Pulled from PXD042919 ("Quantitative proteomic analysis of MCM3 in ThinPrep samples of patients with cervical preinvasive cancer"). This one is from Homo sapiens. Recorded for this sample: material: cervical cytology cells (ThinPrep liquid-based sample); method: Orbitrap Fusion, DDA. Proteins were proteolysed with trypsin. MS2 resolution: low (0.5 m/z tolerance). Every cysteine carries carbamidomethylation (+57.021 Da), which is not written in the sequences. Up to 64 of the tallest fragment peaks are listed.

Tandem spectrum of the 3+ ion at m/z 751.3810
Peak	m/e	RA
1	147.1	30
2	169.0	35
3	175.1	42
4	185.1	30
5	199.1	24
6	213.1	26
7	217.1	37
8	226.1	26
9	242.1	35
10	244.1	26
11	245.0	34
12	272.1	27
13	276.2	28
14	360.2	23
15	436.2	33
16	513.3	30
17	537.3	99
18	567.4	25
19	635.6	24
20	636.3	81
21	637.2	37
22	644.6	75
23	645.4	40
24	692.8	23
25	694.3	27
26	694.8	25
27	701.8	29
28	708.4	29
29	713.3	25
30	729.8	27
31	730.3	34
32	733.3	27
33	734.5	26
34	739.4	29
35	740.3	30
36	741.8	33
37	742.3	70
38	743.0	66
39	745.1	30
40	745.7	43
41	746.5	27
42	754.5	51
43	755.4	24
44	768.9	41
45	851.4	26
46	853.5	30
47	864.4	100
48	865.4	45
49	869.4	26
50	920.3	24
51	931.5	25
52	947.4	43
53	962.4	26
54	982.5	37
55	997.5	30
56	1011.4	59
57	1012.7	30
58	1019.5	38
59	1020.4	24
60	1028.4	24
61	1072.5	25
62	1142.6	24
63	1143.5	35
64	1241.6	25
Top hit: LKDGKLVVECVM(+15.99)NNVTCTR [confident]
Molecular formula: C92H162N28O31S3; Calculated monoisotopic mass: 2251.1123 Da; Matched intensity: 42%; Backbone bonds with an ion: 14 of 18; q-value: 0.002; Source protein: Fatty acid-binding protein 5 (FABP5, Q01469); Residues: 111-129; Species: Homo sapiens; Stretches of unproven order: L1-K2, D3-G4, L6-V7
Fragment assignments: 864.4 y7, 537.3 y4, 636.3 y5, 743.0 b13-H2O++, 1011.4 y8, 754.5 b7, 865.4 y7 13C, 745.7 p-H2O+++, 175.1 y1, 637.2 y5 13C, 982.5 b9, 242.1 b2, 436.2 y3, 853.5 b8, 276.2 y2, 272.1 b5++, 733.3 y6-NH3, 694.8 b12++, 1241.6 b11, 755.4 b7 13C, 1142.6 b10, 920.3 y15++